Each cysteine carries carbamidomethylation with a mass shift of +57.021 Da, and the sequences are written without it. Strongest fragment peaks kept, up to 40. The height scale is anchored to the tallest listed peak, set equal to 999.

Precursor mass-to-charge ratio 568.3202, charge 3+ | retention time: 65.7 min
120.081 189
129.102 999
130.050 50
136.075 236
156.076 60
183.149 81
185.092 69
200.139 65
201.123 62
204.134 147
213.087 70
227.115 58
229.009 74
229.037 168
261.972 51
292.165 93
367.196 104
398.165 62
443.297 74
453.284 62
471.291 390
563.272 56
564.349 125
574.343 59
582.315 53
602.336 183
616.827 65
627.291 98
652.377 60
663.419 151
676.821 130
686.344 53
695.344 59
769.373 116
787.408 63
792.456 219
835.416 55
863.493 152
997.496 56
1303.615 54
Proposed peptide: KLQGPQTSAEVYRIL
Estimated confidence: probable, 90%
Modifications: none | Chemical formula: C76H127N21O23 | Calculated mass: 1701.9414 Da | Mass error: -1.5 ppm | Share of listed intensity explained: 19% | Observed mass: 1701.939 Da | Residues the ladder does not order: K1-Q6, T7-S8, Y12-L15
What each peak is: 136.075: imm. Y | 792.456: y6 | 863.493: y7 | 663.419: y5 | 564.349: y4 | 652.377: b6
Probably mixed in: KATAVMPDGQFKDISLSDYKG (4+, m/z 568.54): 200.139: b2 | 204.134: y2 | 367.196: y3 | 471.291: b5 | 602.336: b6 | 769.373: y7

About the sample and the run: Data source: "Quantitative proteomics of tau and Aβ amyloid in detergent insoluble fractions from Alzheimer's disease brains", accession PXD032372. The biological material was derived from Homo sapiens. The sample: material: frontal cortex; clinical group: Alzheimer's disease. Digestion of the proteins employed Lys-N. Note that the data were acquired on Orbitrap Eclipse with HCD fragmentation.